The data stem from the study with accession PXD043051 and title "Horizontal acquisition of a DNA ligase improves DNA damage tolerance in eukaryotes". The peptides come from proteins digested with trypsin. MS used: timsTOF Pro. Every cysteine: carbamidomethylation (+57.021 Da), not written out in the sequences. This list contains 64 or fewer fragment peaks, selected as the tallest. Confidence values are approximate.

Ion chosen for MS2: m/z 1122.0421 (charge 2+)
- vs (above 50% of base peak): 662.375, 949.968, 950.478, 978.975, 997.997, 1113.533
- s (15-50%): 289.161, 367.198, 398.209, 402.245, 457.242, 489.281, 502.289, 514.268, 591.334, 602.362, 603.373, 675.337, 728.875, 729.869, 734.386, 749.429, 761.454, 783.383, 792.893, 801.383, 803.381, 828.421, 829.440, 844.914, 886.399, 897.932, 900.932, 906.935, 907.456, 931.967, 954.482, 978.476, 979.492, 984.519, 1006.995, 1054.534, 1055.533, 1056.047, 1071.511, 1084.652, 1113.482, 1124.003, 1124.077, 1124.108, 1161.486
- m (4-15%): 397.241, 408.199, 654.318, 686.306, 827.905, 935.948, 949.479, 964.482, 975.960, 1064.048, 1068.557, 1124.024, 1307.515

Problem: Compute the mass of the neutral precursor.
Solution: 2242.070 Da = 2 × (m/z − 1.00728).

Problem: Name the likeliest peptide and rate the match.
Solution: TWGPPYVEDQSAYFLSINR
Conf.: 0.99
Alternatives: none close

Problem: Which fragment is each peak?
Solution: y2 289.161, y3 402.245, internal PPYV 457.242, y4 489.281, y5 602.362, y6 749.429, b7-H2O 783.383, b7 801.383, y16++ 949.968, y16++ iso1 950.478, y17++ 978.476, y17++ iso1 978.975, y18++ 1071.511, precursor-NH3++ 1113.533

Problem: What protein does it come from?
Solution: Uncharacterized protein (EDS130_LOCUS14735, A0A814GM06, Adineta ricciae), residues 51 to 69 (not unique: other genes encoding it, 6).

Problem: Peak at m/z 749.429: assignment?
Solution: m/z 749.429 = y6; the last 6 residues (FLSINR), charge 1+.

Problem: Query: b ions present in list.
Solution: b7.